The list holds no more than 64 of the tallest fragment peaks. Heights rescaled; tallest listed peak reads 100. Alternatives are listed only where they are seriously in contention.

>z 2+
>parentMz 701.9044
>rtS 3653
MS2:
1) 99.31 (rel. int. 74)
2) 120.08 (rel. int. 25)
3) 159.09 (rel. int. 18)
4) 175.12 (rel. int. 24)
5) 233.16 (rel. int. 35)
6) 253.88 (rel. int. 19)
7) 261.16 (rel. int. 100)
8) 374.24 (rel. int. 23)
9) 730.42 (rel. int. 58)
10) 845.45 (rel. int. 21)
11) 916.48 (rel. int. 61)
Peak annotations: {"175.12": "y1", "845.45": "y8", "916.48": "y9", "261.16": "b2", "374.24": "b3", "730.42": "b7", "233.16": "a2", "120.08": "immonium F"}
Rank 1: FIIIADGLINGTR
Chance of being right: 0.99
Also possible: none
Mods: none | Formula: C64H107N17O18 | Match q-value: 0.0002 | Protein: Vacuolar protein sorting-associated protein 33 (VPS33, P20795) | Protein positions: 673-685 | Taxon: Saccharomyces cerevisiae | Precursor neutral mass: 1401.794 Da

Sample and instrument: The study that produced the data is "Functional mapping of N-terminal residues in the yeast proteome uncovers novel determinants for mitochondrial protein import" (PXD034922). Origin (species): Saccharomyces cerevisiae. The study tests whether N-terminal acetyltransferases NatA, NatB and NatC bind translating ribosomes that make specific sets of proteins, especially mitochondrial precursors for NatC. Protein A-tagged catalytic subunits (Ard1p, Nat3p, Mak3p) were immunoprecipitated by selective translating ribosome affinity purification, with an untagged strain as control. Co-purified proteins were identified by label-free LC-MS/MS in two independent experiments. Sample conditions: strain: BY4741; material: cells; genotype: ARD1-protein A tagged; treatment: bait Ard1p (NatA); extract: IgG affinity purification of translating ribosomes (sel-TRAP). Protease: trypsin. Mass spectrometer Q Exactive, fragmentation HCD.